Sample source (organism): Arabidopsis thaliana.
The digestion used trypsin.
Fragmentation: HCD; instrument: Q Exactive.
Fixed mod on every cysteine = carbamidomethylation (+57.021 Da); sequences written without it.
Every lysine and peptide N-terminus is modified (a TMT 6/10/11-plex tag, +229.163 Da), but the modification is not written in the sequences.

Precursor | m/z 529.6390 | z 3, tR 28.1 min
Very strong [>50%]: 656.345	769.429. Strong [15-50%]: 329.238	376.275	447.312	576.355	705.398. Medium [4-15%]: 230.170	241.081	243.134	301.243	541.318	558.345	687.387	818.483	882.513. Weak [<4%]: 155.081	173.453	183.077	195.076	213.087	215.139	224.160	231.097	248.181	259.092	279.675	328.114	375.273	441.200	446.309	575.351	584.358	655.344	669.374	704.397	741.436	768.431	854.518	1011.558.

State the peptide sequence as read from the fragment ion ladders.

A precursor at m/z 529.6390 with charge 3+ means a neutral mass of 1585.895 Da.

Here is the y series, read from the C-terminus and starting from water plus a proton (19.018):
y1 376.275: +357.257 = K(+229.16)
y2 447.312: +71.037 = A
y3 576.355: +129.043 = E
y4 705.398: +129.043 = E
y5 818.483: +113.085 = L/I
How far from the last y ion to MH+? 768.42 = unidentified residues

Reading the b ions from the N-terminus, with a proton (1.007) as the start:
b1 329.238: +328.231 = V with the terminal +229.16
b3 541.318: +212.080 = perhaps D + P (order unknown)
b4 656.345: +115.027 = D
b5 769.429: +113.084 = L/I
b6 882.513: +113.084 = L/I
b7 1011.558: +129.045 = E
Going from the last b ion to the whole peptide (MH+ minus water): 557.33 = unidentified residues

These steps get as far as V{212.080}DLLEEAK, leaving the gaps open. Leu and Ile weigh the same, so both are written L.

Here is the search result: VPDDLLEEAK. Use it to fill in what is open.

212.080 Da is PD, whose residues add up to 212.080.
Peptide mass: 1585.897 Da (calculated).

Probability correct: 99%
Peak assignments:
int(PD) 213.087
int(LE-CO) 215.139
y2^2 224.160
cleaved tag 230.170
int(EE-CO) 231.097
int(EE-H2O) 241.081
int(LE) 243.134
int(EE) 259.092
y3-H2O^2 279.675
a1 301.243
int(PDD) 328.114
b1 329.238
y1 376.275
int(PDDL) 441.200
y2 447.312
b3 541.318
y3-H2O 558.345
y3 576.355
b4 656.345
y4-H2O 687.387
y4 705.398
a5 741.436
b5 769.429
y5 818.483
a6 854.518
b6 882.513
b7 1011.558